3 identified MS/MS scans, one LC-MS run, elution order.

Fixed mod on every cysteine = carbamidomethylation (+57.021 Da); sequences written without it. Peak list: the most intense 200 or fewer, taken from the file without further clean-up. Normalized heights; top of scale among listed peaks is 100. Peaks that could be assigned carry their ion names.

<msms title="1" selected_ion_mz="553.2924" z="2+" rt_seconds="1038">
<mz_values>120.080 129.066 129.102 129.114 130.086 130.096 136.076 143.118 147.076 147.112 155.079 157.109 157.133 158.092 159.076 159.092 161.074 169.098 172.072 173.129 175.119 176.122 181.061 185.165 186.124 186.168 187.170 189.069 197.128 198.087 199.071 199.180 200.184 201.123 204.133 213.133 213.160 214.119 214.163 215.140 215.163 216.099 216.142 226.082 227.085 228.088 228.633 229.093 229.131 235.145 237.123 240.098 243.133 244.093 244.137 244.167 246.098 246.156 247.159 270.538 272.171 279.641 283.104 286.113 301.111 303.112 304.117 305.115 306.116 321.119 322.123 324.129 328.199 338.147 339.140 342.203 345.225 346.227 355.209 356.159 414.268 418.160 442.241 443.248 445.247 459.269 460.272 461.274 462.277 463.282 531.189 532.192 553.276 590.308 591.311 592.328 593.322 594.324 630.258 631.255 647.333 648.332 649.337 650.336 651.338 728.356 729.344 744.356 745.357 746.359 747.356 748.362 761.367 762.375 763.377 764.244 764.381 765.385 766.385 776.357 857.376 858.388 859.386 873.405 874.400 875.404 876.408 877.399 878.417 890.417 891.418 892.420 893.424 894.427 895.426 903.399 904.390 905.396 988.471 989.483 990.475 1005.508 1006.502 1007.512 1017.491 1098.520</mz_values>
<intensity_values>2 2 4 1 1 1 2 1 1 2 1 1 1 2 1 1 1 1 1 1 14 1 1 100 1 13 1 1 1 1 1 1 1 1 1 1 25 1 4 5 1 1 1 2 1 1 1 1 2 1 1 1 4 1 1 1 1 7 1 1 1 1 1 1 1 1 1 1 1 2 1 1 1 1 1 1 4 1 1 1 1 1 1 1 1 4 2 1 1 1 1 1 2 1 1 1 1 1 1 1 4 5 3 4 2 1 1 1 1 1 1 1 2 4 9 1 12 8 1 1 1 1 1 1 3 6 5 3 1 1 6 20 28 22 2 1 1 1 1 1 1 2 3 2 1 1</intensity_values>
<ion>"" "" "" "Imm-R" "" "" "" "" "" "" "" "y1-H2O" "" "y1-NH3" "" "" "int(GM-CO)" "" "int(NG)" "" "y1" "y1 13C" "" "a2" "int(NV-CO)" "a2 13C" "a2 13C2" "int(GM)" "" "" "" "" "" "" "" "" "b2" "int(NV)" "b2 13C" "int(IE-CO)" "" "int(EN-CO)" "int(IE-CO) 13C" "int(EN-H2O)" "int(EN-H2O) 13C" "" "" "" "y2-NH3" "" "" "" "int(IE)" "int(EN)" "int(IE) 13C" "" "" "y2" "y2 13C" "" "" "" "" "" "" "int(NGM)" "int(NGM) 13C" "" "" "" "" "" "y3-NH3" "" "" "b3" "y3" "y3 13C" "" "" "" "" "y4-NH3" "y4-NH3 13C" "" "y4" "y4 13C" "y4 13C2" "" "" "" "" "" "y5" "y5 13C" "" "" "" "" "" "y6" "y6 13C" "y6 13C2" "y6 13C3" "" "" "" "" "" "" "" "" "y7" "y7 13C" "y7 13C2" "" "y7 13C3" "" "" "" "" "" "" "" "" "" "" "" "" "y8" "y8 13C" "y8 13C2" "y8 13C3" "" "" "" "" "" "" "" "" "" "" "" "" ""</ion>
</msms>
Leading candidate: VIENGMNVAR selected as M+3 (0.99)
Elemental formula: C45H79N15O15S; Monoisotopic mass: 1101.5601 Da; Cleavages seen: 8 of 9; Measured neutral mass: 1104.570 Da (M+3 peak)

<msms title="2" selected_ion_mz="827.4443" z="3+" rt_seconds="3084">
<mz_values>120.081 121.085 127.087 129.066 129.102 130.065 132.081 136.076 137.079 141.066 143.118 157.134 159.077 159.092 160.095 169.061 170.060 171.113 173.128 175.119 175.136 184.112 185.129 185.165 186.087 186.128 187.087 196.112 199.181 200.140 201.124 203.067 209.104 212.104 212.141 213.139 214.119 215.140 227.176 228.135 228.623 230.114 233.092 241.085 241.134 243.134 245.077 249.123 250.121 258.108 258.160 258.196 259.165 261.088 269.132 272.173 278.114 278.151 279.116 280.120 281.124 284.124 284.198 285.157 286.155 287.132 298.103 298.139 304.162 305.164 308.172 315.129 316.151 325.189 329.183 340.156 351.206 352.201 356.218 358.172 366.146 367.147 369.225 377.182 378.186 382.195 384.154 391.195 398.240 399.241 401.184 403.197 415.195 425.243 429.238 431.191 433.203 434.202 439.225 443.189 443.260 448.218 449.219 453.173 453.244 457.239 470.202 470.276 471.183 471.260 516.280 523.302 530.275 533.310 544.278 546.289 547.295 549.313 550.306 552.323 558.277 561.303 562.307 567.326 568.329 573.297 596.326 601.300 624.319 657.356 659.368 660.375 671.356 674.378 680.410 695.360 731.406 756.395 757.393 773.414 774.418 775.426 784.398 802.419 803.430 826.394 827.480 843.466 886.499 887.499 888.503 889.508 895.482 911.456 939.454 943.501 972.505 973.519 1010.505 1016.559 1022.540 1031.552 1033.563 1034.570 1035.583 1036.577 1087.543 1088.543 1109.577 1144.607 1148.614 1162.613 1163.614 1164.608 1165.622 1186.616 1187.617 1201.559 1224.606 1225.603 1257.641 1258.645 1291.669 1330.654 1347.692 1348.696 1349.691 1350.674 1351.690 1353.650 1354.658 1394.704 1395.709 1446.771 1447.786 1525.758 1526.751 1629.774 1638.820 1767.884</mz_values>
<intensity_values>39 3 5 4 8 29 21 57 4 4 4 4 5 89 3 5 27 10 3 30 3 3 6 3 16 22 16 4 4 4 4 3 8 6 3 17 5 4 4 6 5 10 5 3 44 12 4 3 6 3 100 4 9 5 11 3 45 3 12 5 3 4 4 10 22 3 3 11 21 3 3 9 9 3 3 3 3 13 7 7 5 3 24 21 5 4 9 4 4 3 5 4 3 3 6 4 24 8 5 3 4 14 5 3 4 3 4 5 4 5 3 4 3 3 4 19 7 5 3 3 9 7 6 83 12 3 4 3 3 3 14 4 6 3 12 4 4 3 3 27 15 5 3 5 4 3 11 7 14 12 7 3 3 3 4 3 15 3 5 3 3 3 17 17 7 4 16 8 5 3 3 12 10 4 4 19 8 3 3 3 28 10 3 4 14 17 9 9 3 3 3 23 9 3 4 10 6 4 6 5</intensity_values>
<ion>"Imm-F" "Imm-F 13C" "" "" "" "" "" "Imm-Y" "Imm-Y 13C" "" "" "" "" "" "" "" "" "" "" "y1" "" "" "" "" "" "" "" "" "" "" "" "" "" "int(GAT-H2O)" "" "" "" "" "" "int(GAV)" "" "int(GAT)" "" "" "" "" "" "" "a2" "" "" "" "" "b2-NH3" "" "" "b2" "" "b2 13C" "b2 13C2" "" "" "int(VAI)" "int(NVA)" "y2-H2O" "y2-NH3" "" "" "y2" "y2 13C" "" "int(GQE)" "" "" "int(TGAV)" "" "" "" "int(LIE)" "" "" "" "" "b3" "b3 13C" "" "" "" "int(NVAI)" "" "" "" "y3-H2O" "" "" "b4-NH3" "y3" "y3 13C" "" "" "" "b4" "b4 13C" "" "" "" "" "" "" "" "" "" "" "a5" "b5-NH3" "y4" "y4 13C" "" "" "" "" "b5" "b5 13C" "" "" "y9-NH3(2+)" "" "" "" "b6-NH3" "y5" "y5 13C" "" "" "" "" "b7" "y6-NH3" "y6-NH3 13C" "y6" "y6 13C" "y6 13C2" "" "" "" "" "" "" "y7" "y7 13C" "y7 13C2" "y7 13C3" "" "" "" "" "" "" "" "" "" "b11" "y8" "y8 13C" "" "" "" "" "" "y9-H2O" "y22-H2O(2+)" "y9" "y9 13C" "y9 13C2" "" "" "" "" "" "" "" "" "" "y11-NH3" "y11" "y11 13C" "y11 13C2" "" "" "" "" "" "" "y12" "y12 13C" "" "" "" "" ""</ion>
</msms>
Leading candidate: YNVAILGATGAVGQEFLNLIEER selected as M+3 (0.99)
Elemental formula: C111H177N29O35; Monoisotopic mass: 2476.2962 Da; Cleavages seen: 16 of 22; Measured neutral mass: 2479.311 Da (M+3 peak)

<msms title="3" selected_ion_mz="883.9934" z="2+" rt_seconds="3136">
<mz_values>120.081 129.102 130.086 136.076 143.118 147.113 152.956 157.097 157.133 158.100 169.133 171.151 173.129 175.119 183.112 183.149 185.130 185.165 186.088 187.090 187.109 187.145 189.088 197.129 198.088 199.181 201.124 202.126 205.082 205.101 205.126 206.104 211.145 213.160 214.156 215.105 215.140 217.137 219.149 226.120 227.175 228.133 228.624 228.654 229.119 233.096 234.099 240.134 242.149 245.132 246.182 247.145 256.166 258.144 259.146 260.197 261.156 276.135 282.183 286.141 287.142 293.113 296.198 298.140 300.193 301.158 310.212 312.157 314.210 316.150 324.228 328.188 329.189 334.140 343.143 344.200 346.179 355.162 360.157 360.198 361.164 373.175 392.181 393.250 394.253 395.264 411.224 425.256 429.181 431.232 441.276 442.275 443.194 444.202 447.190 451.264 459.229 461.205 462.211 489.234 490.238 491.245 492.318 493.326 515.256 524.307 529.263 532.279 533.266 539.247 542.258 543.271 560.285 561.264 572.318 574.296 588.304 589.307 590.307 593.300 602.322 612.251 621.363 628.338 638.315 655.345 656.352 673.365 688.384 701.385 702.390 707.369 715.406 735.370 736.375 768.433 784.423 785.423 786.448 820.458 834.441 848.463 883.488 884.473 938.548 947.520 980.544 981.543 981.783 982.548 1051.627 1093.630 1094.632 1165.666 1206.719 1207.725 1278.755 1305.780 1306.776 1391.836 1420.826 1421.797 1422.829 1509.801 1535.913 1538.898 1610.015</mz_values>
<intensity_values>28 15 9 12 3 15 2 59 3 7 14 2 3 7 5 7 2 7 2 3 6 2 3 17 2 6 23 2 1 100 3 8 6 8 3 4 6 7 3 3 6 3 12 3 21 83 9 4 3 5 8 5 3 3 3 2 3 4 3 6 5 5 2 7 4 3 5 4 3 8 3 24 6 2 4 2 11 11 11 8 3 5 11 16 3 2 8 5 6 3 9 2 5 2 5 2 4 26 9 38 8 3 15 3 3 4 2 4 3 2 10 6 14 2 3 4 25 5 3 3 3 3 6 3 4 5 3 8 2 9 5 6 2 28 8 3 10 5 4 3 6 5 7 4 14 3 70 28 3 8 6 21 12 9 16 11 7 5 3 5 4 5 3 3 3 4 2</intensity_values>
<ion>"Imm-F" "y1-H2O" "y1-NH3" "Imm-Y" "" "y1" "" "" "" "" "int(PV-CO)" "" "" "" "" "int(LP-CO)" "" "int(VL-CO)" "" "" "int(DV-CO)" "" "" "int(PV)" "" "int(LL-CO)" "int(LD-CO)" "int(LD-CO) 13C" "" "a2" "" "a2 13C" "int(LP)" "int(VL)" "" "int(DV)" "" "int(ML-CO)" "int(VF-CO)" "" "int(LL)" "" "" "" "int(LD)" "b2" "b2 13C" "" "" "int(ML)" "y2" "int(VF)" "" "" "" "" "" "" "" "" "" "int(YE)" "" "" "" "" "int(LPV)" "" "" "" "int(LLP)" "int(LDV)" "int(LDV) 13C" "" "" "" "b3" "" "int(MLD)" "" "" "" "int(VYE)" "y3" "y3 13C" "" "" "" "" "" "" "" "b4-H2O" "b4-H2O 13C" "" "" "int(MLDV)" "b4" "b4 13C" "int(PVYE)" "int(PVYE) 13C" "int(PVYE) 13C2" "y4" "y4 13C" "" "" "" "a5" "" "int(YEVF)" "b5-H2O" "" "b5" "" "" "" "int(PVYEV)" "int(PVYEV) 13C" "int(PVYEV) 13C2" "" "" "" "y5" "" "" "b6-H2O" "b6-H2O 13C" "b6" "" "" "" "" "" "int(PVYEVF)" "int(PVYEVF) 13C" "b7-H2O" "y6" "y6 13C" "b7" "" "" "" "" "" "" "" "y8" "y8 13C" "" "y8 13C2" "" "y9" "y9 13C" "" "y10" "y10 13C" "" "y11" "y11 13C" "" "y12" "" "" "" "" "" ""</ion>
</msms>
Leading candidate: TMLDVLLPVYEVFVK selected as M+1 (0.99)
Elemental formula: C85H136N16O22S; Monoisotopic mass: 1764.9736 Da; Cleavages seen: 12 of 14; Measured neutral mass: 1765.972 Da (M+1 peak)

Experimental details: enzyme=trypsin. The measurements used Q Exactive HF as the mass spectrometer and HCD for fragmentation.